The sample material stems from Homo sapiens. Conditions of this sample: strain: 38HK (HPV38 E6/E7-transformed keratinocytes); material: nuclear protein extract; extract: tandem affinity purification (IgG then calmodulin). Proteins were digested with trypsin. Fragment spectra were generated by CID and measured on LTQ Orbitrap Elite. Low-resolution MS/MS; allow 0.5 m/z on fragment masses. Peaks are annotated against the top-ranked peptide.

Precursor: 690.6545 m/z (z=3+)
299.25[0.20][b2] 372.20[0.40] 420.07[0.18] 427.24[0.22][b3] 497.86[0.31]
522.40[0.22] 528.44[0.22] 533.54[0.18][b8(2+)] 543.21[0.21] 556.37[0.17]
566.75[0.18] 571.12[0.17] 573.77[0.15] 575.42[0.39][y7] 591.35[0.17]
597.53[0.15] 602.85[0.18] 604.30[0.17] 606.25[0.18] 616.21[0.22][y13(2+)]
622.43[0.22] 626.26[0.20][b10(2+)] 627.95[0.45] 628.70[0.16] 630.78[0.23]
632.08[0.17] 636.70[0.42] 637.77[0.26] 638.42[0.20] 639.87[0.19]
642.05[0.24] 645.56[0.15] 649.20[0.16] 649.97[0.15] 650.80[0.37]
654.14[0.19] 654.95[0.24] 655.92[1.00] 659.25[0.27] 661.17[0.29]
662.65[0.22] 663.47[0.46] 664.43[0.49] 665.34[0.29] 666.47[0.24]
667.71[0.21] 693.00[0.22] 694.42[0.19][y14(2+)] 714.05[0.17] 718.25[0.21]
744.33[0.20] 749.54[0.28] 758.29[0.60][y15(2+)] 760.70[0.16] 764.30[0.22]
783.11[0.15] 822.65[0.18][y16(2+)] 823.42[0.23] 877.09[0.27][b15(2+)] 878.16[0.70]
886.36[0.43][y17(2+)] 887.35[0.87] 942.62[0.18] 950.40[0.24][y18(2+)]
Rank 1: (+57.02)-LQQQQRPEDAEDGAEGGGK
Confidence: 85%
Chemical formula: C82H132N28O35 | Calculated mass: 2068.9410 Da | Matched intensity: 19% | Bonds covered: 10 of 18 | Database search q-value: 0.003 | Species: Homo sapiens | Precursor neutral mass: 2068.942 Da